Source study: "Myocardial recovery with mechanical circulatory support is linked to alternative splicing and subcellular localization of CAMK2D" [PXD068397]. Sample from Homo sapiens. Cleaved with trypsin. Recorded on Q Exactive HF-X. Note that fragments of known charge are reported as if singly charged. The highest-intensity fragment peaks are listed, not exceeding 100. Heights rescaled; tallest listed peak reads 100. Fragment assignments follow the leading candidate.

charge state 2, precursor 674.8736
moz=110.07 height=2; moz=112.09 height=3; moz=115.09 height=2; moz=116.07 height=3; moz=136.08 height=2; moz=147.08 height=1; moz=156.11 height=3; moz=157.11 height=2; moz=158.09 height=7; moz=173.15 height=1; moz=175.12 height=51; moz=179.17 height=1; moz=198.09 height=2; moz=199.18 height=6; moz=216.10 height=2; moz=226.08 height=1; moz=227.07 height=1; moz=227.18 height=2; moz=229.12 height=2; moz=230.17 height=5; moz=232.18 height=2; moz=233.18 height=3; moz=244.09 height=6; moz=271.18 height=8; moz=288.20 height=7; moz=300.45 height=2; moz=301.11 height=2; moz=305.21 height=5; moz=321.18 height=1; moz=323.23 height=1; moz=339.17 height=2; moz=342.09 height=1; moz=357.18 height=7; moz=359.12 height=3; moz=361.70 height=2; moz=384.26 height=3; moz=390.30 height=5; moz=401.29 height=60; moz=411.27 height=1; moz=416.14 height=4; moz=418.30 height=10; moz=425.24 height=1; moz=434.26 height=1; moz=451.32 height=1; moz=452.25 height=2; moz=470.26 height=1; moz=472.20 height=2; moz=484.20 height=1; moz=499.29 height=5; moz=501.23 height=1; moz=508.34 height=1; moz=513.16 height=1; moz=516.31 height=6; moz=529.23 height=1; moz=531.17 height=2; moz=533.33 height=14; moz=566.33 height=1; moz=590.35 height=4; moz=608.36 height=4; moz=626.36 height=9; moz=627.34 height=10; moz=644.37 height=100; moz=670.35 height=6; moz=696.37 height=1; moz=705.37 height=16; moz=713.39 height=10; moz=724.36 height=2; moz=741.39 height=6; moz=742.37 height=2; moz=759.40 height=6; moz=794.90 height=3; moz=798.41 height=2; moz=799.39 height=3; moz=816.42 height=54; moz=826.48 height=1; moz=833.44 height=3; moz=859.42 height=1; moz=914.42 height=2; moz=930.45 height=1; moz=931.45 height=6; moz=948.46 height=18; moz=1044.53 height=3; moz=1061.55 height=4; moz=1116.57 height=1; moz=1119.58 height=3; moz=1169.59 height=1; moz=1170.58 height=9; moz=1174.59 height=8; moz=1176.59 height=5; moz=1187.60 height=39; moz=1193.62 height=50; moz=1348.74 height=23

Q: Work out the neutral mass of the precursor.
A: The m/z less the proton mass (1.00728), all multiplied by 2, is 1347.733 Da.

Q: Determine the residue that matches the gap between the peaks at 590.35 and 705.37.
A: The peaks are 115.02 apart, matching asparagine (N) with deamidation with residue mass 115.03.

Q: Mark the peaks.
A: y1 (175.12) | y2 (288.20) | y3 (401.29) | y4 (516.31) | y5 (644.37) | y6 (759.40) | y7 (816.42) | y8 (931.45) | b1 (418.30) | b2 (533.33) | b3 (590.35) | b4 (705.37) | b5 (833.44) | b6 (948.46) | b7 (1061.55) | y1-H2O (157.11) | y1-NH3 (158.09) | y2-NH3 (271.18) | y3-NH3 (384.26) | y4-NH3 (499.29) | y5-H2O (626.36) | y5-NH3 (627.34) | y6-H2O (741.39) | y6-NH3 (742.37) | y7-H2O (798.41) | y7-NH3 (799.39) | y8-NH3 (914.42) | b6-H2O (930.45) | a1 (390.30) | parent (1348.74) | internal LI-CO (199.18) | internal N(deam)Q-CO (216.10) | internal LI (227.18) | internal DL (229.12) | internal N(deam)Q (244.09) | internal GN(deam)Q (301.11) | internal QDL (357.18) | internal N(deam)QD (359.12) | internal DGN(deam)Q (416.14) | internal QDLI (470.26) | internal N(deam)QDL (472.20) | immonium R-NH3 (112.09) | intact tag (305.21)

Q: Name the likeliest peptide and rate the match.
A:
- (tmtpro)-LDGN(deam)QDLIR: 99%

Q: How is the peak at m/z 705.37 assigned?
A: m/z 705.37 is assigned as b4, that is, the first 4 residues (LDGN), charge 1+.

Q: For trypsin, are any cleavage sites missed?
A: No site was missed.